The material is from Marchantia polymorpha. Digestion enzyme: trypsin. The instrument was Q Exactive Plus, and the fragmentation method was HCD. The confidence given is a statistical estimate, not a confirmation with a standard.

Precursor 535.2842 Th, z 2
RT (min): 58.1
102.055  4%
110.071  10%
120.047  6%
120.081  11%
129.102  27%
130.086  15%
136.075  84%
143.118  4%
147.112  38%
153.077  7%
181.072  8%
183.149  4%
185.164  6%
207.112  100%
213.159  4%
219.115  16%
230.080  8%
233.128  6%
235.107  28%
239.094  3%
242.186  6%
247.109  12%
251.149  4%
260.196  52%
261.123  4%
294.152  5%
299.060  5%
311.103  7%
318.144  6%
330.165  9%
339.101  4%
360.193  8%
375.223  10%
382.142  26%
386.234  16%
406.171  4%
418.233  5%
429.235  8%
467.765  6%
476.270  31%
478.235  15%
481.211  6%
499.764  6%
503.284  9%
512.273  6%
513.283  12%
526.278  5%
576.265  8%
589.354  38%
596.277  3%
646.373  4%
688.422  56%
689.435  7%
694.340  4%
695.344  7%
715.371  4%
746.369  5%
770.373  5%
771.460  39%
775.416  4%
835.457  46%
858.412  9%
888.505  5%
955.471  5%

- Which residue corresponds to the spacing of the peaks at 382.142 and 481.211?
  The difference is 99.069, which corresponds to valine (V), residue mass 99.068.

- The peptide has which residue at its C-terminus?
  Lysine, written K.

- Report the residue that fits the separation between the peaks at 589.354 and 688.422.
  That is a gap of 99.068, so it matches valine (V) (residue mass 99.068).

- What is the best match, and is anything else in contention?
  AYM[Oxidation]VITDLK
Posterior probability: 99%

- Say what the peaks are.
  207.112,a2
136.075,imm(Y)
688.422,y6
260.196,y2
835.457,y7
771.460,y7-CH4SO
147.112,y1
589.354,y5
476.270,y4
235.107,b2
129.102,y1-H2O
382.142,b3
219.115,int M[Oxidation]V-CO
386.234,y7-CH4SO^2
130.086,y1-NH3
247.109,int M[Oxidation]V
375.223,y3
330.165,int ITD
503.284,prec-CH4SO^2
429.235,int VITD
360.193,int M[Oxidation]VI
311.103,int YM[Oxidation]
695.344,b6
242.186,y2-H2O
185.164,int VI-CO
318.144,b3-CH4SO
499.764,y8^2
467.765,y8-CH4SO^2
481.211,b4
418.233,y7^2
746.369,b7-CH4SO
526.278,prec-H2O^2
213.159,int VI

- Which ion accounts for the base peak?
  The signal at m/z 207.112 corresponds to a2, namely the first 2 residues (AY), charge 1+, minus CO.

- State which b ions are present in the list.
  b2, b3, b4 and b6.